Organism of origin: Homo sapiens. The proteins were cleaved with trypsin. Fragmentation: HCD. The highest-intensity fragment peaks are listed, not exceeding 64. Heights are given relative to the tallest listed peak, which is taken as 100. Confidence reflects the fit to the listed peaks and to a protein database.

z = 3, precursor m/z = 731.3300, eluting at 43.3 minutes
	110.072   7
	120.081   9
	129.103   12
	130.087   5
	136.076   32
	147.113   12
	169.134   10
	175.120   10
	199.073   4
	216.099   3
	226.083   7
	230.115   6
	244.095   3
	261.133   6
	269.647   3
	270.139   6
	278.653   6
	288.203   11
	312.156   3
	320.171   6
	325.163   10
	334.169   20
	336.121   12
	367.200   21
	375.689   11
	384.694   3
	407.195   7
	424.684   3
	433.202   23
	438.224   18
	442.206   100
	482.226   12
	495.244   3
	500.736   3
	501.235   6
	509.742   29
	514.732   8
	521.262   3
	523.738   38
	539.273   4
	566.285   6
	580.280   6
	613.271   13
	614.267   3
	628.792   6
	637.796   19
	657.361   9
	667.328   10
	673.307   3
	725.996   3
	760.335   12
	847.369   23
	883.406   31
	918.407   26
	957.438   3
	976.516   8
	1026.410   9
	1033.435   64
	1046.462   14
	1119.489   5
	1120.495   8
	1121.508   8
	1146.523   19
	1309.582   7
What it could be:
- RSGHTQTDYIN(+0.98)ASFMDGYK | 0.99
Elemental formula: C94H138N26O33S
Calculated monoisotopic mass: 2190.9640 Da
Backbone bonds with an ion: 14 of 18
Protein: Tyrosine-protein phosphatase non-receptor type 9 (PTPN9, P43378)
Location: 349-367
Taxon: Homo sapiens
Order taken from the database: R1-H4, G17-Y18
Fragment annotation: 147.113 is y1; 367.200 is y3; 482.226 is y4; 613.271 is y5; 760.335 is y6; 847.369 is y7; 918.407 is y8; 1033.435 is y9; 1146.523 is y10; 1309.582 is y11; 438.224 is b4; 539.273 is b5; 270.139 is b5²⁺; 667.328 is b6; 334.169 is b6²⁺; 384.694 is b7²⁺; 883.406 is b8; 442.206 is b8²⁺; 1046.462 is b9; 523.738 is b9²⁺; 580.280 is b10²⁺; 637.796 is b11²⁺; 673.307 is b12²⁺; 129.103 is y1-H2O; 130.087 is y1-NH3; 521.262 is b5-H2O; 261.133 is b5-H2O²⁺; 325.163 is b6-H2O²⁺; 375.689 is b7-H2O²⁺; 433.202 is b8-H2O²⁺; 514.732 is b9-H2O²⁺; 628.792 is b11-H2O²⁺; 230.115 is int(TQ); 336.121 is int(DGY); 110.072 is Imm-H; 120.081 is Imm-F; 136.076 is Imm-Y